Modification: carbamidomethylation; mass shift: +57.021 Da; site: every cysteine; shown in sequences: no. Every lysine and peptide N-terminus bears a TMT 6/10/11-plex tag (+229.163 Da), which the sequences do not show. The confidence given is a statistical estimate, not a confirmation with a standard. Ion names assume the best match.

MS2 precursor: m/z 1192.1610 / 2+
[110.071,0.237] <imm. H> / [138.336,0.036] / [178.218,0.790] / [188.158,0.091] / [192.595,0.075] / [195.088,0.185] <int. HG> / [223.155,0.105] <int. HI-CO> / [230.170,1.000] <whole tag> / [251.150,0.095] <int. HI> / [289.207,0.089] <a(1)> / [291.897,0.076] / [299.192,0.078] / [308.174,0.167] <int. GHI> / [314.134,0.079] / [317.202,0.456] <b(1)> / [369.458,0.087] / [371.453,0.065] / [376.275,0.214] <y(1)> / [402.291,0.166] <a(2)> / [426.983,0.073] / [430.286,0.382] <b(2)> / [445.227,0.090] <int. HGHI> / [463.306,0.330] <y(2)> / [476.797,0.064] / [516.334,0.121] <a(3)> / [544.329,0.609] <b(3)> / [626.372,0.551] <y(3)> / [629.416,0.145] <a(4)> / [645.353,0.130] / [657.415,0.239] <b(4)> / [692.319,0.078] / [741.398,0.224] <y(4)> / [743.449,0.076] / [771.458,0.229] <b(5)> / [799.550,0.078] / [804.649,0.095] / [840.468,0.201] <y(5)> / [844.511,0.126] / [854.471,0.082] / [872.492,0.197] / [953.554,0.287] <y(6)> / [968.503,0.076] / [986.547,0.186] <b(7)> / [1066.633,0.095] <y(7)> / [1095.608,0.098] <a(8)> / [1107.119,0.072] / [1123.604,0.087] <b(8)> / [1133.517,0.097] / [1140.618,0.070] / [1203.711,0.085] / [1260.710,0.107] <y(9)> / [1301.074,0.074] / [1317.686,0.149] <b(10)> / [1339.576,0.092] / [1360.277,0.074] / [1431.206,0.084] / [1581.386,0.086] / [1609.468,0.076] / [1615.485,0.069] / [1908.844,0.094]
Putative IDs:
* SLNLNTNHGHILVDYSK (confidence 99%)
Theoretical neutral mass: 2382.3061 Da
Cleavages seen: 14 of 16
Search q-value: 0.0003
Neutral mass: 2382.307 Da
Order not shown by the fragments: T6-N7, G9-H10

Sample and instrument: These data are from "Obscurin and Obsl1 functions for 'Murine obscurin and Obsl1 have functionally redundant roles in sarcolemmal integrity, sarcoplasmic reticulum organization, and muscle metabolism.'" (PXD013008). The sample was sourced from Mus musculus. Sample details: run type: fraction series; material: soleus muscle. Digestion protease: trypsin. MS instrument: LTQ Orbitrap Elite | fragmentation: HCD.